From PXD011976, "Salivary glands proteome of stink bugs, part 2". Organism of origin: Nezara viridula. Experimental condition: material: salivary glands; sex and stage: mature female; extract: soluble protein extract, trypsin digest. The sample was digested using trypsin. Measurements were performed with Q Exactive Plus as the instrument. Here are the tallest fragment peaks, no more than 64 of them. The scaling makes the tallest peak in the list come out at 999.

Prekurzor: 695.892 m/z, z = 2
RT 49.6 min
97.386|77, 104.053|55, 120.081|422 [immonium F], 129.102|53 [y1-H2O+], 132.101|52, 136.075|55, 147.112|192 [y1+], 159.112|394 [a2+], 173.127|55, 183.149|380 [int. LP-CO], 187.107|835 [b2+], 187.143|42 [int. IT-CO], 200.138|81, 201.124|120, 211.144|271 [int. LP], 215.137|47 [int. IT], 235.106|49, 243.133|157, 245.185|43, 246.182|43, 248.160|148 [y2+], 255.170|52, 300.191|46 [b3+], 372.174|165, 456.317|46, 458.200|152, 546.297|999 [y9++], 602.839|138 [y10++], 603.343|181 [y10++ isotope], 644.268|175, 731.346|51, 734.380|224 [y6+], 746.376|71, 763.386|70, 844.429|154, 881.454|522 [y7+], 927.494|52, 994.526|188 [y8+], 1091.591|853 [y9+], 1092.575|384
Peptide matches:
1. SVLPLFC(cam)NVITK (prob. 99%)
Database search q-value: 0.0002
Source protein: Presequence protease, mitochondrial (NEZAVI_LOCUS12329, A0A9P0HKP2)
Taxon: Nezara viridula
Order not shown by the fragments: S1-V2, C7-I10